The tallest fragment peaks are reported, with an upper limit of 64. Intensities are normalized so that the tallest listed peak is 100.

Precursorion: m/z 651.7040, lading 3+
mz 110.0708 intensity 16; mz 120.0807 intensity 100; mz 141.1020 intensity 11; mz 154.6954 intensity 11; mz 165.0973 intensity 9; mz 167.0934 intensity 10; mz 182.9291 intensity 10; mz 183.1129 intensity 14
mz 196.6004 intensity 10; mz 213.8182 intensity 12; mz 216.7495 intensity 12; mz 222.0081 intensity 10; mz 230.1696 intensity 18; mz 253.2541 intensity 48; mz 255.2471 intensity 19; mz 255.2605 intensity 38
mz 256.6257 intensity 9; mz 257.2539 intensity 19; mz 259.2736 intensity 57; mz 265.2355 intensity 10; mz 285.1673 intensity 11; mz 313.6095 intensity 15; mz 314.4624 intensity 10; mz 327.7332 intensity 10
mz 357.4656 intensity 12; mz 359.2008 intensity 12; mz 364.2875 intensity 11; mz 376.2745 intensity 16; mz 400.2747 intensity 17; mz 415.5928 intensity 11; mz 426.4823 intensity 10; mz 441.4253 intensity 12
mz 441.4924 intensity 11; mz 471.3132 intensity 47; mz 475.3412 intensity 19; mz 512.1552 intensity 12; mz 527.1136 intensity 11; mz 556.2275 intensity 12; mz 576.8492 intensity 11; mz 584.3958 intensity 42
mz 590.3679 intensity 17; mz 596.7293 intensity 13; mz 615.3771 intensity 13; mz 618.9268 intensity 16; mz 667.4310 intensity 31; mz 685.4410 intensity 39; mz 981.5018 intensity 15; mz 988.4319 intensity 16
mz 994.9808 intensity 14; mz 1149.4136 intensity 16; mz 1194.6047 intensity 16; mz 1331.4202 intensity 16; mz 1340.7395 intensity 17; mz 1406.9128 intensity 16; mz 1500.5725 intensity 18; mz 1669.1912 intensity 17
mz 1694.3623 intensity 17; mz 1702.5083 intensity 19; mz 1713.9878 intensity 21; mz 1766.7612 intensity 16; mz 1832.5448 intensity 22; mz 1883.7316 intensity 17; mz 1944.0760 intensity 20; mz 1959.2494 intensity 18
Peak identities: y1+ 376.2745, y2+ 475.3412, y3+ 590.3679, b2+ 400.2747, b3+ 471.3132, b4+ 584.3958, b5+ 685.4410, b5-H2O+ 667.4310, Imm-F 120.0807, intact tag 230.1696
Likeliest peptide: (tmt)-GLAITFVSDETDVK(tmt), 0.99
Explained intensity: 29%
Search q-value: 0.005
Protein match: RNA helicase (MGAL_10B028600, A0A8B6HFM6)

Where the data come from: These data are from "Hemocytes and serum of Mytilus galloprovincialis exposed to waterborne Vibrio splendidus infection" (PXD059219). Sample origin: Mytilus galloprovincialis. Sample details: run type: fraction series; material: hemocytes; tmt mix: 5 control and 5 Vibrio splendidus infected pools; fraction: high pH fraction 5. The proteins were cleaved with trypsin. MS instrument: LTQ Orbitrap Elite.